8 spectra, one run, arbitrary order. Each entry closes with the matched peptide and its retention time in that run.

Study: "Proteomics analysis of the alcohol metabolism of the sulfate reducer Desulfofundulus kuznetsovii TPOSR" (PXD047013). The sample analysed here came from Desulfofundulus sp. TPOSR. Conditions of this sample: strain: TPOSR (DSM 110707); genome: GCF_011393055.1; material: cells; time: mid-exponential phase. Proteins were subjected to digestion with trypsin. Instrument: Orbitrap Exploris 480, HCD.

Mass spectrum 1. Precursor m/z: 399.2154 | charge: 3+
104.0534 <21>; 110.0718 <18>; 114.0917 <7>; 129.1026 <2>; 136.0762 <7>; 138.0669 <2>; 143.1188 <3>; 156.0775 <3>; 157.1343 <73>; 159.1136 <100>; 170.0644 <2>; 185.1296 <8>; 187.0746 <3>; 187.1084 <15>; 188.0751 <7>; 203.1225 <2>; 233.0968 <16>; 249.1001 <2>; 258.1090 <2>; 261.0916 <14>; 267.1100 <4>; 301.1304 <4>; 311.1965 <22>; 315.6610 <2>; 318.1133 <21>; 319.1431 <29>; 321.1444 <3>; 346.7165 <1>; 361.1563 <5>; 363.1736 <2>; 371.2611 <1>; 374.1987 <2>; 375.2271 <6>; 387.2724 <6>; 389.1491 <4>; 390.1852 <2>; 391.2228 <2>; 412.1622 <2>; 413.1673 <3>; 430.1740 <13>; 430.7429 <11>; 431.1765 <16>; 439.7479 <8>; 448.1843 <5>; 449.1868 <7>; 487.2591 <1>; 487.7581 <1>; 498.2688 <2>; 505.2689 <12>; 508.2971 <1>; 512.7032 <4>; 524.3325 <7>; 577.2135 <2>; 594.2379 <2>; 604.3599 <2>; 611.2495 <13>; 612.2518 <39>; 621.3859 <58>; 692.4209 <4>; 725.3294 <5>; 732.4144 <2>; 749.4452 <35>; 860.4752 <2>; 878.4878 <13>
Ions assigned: 104.0534 M immonium, 110.0718 H immonium, 114.0917 y1-H2O, 159.1136 a2, 187.1084 b2, 233.0968 ME-CO internal, 258.1090 EGA internal, 261.0916 ME internal, 311.1965 y5++, 318.1133 MEG internal, 346.7165 y6++, 375.2271 y7++, 387.2724 y3, 389.1491 MEGA internal, 391.2228 PHR internal, 430.7429 y8-H2O++, 439.7479 y8++, 505.2689 y9++, 524.3325 y4, 604.3599 y5-NH3, 621.3859 y5, 692.4209 y6, 732.4144 y7-NH3, 749.4452 y7, 860.4752 y8-H2O, 878.4878 y8
Shortlist: {"SVMEGAPHRVL": 0.99}
Recorded at 15.5 min

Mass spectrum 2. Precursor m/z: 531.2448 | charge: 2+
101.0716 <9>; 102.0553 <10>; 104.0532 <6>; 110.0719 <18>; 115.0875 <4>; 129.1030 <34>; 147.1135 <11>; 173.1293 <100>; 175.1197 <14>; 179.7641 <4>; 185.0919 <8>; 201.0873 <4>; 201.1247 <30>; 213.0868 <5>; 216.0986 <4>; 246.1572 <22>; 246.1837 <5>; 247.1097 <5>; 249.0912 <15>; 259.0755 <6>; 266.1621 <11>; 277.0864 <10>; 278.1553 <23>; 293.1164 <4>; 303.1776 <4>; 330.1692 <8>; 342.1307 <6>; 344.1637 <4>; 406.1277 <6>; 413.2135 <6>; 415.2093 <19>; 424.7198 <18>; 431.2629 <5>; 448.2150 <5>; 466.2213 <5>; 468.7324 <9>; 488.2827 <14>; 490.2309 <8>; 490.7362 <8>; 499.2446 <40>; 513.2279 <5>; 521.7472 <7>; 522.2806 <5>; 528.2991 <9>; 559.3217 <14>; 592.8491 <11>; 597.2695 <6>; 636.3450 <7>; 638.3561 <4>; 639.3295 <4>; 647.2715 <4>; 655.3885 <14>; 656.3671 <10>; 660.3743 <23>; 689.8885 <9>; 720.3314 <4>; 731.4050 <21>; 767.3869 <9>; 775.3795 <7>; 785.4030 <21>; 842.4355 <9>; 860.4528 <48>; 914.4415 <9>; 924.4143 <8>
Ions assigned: 101.0716 Q immonium, 102.0553 E immonium, 104.0532 M immonium, 110.0719 H immonium, 213.0868 b2-CH4SO, 249.0912 a2, 259.0755 b2-H2O, 277.0864 b2, 278.1553 y2, 342.1307 b3-CH4SO, 406.1277 b3, 415.2093 y3, 499.2446 precursor-CH4SO++, 528.2991 y4, 639.3295 y5-NH3, 647.2715 b5, 656.3671 y5, 720.3314 b6-CH4SO, 767.3869 y6-H2O, 785.4030 y6, 914.4415 y7
Shortlist: {"M[+15.9949]EEQLHKM": 0.99}
Recorded at 8.4 min

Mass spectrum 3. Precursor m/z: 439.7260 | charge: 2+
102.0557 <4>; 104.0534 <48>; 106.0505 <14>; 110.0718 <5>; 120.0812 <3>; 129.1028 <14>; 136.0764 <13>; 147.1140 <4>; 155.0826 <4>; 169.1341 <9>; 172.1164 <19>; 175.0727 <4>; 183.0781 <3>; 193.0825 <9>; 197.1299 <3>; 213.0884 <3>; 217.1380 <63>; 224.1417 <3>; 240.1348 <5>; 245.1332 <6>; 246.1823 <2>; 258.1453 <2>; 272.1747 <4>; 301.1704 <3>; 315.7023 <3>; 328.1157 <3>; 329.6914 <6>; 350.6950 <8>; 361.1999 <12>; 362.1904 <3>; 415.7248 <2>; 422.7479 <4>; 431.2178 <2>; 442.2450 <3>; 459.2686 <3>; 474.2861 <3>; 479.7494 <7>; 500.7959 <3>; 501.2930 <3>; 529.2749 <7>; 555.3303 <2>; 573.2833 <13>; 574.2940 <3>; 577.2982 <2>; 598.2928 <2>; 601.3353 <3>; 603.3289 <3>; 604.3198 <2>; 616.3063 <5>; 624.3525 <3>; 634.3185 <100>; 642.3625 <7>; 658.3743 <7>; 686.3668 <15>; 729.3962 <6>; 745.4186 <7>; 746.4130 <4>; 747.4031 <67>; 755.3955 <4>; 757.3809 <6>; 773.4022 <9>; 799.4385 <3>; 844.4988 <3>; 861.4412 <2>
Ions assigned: 104.0534 M immonium, 106.0505 y1, 175.0727 y2-H2O, 193.0825 y2, 217.1380 a2, 245.1332 b2, 442.2450 LGRD internal, 573.2833 b5, 577.2982 y5, 616.3063 y6-H2O, 634.3185 y6, 658.3743 a6, 686.3668 b6, 729.3962 y7-H2O, 747.4031 y7, 755.3955 b7-H2O, 773.4022 b7
Shortlist: {"MLGRDLSS": 0.99}
Recorded at 14.8 min

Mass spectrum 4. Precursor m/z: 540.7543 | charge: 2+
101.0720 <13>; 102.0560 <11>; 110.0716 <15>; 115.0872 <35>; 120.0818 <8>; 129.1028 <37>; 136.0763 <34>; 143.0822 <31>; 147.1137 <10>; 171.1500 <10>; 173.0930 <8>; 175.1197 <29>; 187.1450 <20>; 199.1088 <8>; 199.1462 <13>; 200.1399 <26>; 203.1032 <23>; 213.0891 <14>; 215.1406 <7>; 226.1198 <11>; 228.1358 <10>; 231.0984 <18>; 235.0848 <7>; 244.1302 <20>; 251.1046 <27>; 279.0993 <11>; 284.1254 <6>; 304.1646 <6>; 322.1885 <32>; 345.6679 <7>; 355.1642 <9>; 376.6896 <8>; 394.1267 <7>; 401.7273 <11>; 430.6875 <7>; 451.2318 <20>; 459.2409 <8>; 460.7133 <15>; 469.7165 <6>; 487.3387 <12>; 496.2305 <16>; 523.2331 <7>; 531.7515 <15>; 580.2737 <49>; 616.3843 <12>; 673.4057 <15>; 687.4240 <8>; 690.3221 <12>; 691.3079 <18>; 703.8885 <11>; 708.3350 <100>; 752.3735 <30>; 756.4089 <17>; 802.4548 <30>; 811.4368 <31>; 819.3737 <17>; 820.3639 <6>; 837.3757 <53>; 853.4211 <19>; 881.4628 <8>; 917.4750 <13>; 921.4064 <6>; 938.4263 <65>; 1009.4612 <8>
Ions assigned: 101.0720 Q immonium, 102.0560 E immonium, 115.0872 a2, 120.0818 F immonium, 143.0822 b2, 173.0930 AT internal, 175.1197 y1, 203.1032 TE-CO internal, 213.0891 TE-H2O internal, 226.1198 b3-H2O, 231.0984 TE internal, 244.1302 b3, 322.1885 y2, 345.6679 y5-H2O++, 355.1642 b4-H2O, 451.2318 y3, 460.7133 y7-H2O++, 469.7165 y7++, 496.2305 y8-H2O++, 531.7515 precursor-H2O++, 580.2737 y4, 690.3221 y5-H2O, 691.3079 y5-NH3, 708.3350 y5, 819.3737 y6-H2O, 837.3757 y6, 921.4064 y7-NH3, 938.4263 y7, 1009.4612 y8
Shortlist: {"AATEQEEFR": 0.99}
Recorded at 11.6 min

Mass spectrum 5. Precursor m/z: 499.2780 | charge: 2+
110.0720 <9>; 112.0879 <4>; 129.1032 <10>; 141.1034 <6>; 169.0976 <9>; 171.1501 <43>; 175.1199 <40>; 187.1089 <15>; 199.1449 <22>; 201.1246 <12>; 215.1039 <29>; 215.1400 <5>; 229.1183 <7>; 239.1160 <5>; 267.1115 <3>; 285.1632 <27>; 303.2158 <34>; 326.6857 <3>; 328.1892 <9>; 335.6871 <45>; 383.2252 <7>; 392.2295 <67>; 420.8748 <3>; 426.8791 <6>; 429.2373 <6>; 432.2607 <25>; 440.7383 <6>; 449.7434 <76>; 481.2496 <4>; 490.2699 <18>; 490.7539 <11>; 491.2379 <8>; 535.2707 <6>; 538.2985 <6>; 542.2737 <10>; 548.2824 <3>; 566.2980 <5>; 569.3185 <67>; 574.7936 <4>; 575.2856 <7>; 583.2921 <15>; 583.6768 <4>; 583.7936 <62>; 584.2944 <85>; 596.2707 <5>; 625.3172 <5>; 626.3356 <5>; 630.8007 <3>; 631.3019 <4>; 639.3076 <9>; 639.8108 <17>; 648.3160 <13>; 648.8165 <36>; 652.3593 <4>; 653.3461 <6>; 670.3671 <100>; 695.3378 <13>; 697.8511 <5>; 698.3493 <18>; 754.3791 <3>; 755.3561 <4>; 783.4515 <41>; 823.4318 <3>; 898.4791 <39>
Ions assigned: 110.0720 H immonium, 112.0879 R-NH3 immonium, 175.1199 y1, 187.1089 a2, 201.1246 DI-CO internal, 215.1039 b2, 215.1400 IT internal, 229.1183 DI internal, 239.1160 TH internal, 267.1115 HE internal, 285.1632 y4++, 303.2158 y2, 326.6857 y5-H2O++, 328.1892 b3, 335.6871 y5++, 383.2252 y6-H2O++, 392.2295 y6++, 429.2373 b4, 432.2607 y3, 440.7383 y7-H2O++, 449.7434 y7++, 490.2699 precursor-H2O++, 538.2985 a5, 548.2824 b5-H2O, 566.2980 b5, 569.3185 y4, 652.3593 y5-H2O, 653.3461 y5-NH3, 670.3671 y5, 695.3378 b6, 783.4515 y6, 823.4318 b7, 898.4791 y7
Shortlist: {"VDITHEKR": 0.99}
Recorded at 6.9 min

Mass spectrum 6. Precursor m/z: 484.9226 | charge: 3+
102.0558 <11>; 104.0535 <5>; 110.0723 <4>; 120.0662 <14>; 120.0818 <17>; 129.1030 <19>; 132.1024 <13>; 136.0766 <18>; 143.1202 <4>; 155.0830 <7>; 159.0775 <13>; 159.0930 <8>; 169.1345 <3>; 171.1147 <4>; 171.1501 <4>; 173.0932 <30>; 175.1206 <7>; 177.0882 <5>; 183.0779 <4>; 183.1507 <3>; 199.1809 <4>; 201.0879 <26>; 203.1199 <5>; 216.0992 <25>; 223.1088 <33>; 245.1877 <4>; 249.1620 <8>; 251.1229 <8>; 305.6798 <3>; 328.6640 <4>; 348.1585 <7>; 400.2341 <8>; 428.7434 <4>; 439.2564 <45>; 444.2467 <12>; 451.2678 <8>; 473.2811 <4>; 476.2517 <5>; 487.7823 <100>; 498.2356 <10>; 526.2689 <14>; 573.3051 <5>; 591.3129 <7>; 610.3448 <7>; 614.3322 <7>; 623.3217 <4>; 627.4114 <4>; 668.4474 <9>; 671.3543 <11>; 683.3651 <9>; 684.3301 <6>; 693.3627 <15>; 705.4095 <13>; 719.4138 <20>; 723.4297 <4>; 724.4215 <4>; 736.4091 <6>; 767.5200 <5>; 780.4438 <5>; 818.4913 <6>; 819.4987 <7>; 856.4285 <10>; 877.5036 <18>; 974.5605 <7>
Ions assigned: 102.0558 E immonium, 104.0535 M immonium, 110.0723 H immonium, 120.0818 F immonium, 143.1202 GI-CO internal, 155.0830 PG internal, 171.1147 GI internal, 173.0932 a2, 175.1206 y1, 183.0779 b2-H2O, 201.0879 b2, 305.6798 y6++, 348.1585 b3, 439.2564 y9++, 473.2811 y5, 487.7823 y10++, 610.3448 y6, 723.4297 y7, 780.4438 y8, 877.5036 y9, 974.5605 y10
Shortlist: {"AEFMPPGIHAGGLR": 0.99}
Recorded at 25.4 min

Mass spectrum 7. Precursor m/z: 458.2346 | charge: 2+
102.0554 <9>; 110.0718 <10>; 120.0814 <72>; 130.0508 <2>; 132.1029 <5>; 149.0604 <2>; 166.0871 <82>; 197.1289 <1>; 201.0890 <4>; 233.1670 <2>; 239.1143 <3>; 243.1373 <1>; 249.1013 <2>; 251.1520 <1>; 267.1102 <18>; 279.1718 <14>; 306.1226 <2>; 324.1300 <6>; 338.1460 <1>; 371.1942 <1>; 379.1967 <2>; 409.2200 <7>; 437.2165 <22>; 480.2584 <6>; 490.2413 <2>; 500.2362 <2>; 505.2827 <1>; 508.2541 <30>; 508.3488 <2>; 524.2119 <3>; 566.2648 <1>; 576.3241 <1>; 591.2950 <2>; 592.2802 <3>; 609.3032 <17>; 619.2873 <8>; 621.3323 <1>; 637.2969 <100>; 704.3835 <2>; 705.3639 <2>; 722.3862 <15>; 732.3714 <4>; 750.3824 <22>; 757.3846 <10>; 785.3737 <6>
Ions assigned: 102.0554 E immonium, 110.0718 H immonium, 120.0814 F immonium, 166.0871 y1, 201.0890 b2, 239.1143 EH-CO internal, 249.1013 EH-H2O internal, 267.1102 EH internal, 279.1718 y2, 306.1226 EHG-H2O internal, 324.1300 EHG internal, 437.2165 EHGI internal, 524.2119 b5, 609.3032 a6, 619.2873 b6-H2O, 637.2969 b6, 722.3862 a7, 732.3714 b7-H2O, 750.3824 b7
Shortlist: {"AEEHGIIF": 0.90}
Recorded at 33.4 min

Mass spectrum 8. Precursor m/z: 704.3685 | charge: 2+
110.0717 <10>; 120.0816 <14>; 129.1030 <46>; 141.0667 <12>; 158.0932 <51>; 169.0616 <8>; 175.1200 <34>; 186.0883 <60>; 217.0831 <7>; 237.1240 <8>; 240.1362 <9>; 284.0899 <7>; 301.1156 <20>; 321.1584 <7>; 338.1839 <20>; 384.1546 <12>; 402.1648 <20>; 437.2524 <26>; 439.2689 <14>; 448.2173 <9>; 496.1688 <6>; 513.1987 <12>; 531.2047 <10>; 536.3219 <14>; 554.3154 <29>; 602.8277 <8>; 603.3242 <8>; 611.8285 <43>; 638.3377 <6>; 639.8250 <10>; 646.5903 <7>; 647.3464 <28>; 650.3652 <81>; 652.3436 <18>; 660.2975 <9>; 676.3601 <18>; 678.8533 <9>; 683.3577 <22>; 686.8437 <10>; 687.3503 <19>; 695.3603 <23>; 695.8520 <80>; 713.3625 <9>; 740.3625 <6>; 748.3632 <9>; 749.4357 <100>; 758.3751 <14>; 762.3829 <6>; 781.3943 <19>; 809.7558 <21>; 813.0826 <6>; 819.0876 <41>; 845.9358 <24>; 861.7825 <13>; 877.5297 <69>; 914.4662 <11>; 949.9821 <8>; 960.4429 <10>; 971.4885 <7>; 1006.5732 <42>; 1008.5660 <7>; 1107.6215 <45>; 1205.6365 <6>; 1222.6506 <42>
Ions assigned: 158.0932 a2, 169.0616 b2-NH3, 175.1200 y1, 186.0883 b2, 217.0831 DT internal, 284.0899 b3-NH3, 301.1156 b3, 321.1584 y2-NH3, 338.1839 y2, 384.1546 b4-H2O, 402.1648 b4, 437.2524 y3, 439.2689 y7++, 513.1987 b5-H2O, 531.2047 b5, 536.3219 y4, 554.3154 y9++, 602.8277 y10-H2O++, 603.3242 y10-H2O++ 13C, 611.8285 y10++, 638.3377 y11-H2O++, 647.3464 y11++, 650.3652 y5, 695.3603 precursor-H2O++, 695.8520 precursor-NH3++, 740.3625 b7-H2O, 749.4357 y6, 758.3751 b7, 877.5297 y7, 971.4885 b9, 1006.5732 y8, 1107.6215 y9, 1222.6506 y10
Shortlist: {"NADTEKVNVVYR": 0.99}
Recorded at 13.5 min